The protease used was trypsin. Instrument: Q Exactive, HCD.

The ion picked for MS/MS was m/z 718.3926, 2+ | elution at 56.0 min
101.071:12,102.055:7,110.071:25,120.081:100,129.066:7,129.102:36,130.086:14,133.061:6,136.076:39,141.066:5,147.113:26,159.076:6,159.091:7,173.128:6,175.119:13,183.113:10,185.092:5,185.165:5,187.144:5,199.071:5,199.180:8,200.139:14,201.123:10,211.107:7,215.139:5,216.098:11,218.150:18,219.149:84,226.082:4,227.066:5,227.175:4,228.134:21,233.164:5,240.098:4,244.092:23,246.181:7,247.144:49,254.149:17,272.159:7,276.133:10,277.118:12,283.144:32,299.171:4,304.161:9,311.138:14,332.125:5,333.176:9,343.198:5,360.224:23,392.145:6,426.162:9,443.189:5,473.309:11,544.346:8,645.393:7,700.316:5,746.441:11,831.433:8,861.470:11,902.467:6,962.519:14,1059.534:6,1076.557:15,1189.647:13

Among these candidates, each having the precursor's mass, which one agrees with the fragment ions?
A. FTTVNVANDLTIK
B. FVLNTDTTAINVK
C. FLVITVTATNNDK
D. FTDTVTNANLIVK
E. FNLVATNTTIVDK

FVLNTDTTAINVK, option B.

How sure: confident
Annotated peaks: 147.113 (y1), 246.181 (y2), 473.309 (y4), 544.346 (y5), 645.393 (y6), 746.441 (y7), 861.470 (y8), 962.519 (y9), 1189.647 (y11), 247.144 (b2), 360.224 (b3), 1076.557 (b10), 129.102 (y1-H2O), 130.086 (y1-NH3), 343.198 (y3-NH3), 1059.534 (b10-NH3), 219.149 (a2), 200.139 (int. LN-CO), 216.098 (int. NT), 228.134 (int. LN), 299.171 (int. AIN), 120.081 (imm(F))